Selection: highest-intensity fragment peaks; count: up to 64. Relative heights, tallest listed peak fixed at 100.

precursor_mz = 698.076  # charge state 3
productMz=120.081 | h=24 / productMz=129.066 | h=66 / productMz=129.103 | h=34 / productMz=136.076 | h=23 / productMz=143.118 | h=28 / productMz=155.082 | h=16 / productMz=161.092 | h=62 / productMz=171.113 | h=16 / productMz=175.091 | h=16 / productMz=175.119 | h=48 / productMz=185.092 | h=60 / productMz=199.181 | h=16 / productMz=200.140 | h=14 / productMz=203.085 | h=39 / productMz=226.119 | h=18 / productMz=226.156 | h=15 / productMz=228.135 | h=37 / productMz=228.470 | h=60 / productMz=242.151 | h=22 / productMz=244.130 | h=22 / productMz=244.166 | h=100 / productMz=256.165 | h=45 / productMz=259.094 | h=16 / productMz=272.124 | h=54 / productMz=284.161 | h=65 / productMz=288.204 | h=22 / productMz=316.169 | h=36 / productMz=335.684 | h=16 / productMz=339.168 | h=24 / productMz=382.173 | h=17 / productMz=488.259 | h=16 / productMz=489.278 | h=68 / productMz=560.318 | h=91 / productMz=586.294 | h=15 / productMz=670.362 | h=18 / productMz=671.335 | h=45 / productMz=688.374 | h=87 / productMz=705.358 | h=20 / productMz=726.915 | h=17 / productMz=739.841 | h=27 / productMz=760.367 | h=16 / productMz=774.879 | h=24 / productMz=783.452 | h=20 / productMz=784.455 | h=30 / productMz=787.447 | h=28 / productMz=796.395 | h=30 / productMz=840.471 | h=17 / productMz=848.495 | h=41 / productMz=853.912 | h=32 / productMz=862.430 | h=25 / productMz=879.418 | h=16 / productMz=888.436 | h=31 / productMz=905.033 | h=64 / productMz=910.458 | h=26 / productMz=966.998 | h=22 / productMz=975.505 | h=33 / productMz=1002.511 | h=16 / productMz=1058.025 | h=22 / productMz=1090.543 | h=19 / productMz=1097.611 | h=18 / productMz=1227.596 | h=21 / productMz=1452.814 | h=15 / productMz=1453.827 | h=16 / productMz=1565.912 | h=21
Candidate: [+42.0106]-AAVLQQVLERTELNKLPK
How sure: 0.90
Calculated mass: 2091.2052 Da | Backbone bonds with an ion: 5 of 17 | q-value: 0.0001 | Source protein: Nucleoprotein TPR (TPR, P12270) | Neutral mass: 2091.206 Da | Stretches of unproven order: A1-A2, Q6-L16, P17-K18
Fragment annotation:
  244.166 y2
  784.455 y13^2
  848.495 y14^2
  905.033 y15^2
  185.092 b2
  284.161 b3
  129.103 y1-H2O
  226.156 y2-H2O
  256.165 a3
Likely interfering peptide: MALIQMGSVEEAVQALIDLHNHDLGENHHLR (5+, m/z 698.95): y1 175.119, b2 203.085, y2 288.204, b3 316.169, y7 862.430, y9 1090.543, y10 1227.596

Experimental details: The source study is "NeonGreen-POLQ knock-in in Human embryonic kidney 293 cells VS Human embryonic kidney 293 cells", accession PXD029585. Organism of origin: Homo sapiens. Pull-down of endogenously NeonGreen-tagged DNA polymerase theta (Polθ) from nuclear extracts of HEK-293T knock-in cells to identify its binding partners, compared with the same beads incubated in extracts of untagged parental HEK cells. The study addresses how Polθ repairs DNA double-strand breaks in mitosis and interacts with homologous recombination proteins; three independent experiments were analysed. Experimental condition: strain: HEK-293T; material: nuclear extract; extract: mNeonGreen-Trap immunoprecipitation. Digest: trypsin. The mass spectrometer used was Orbitrap Exploris 480, with HCD as the fragmentation method.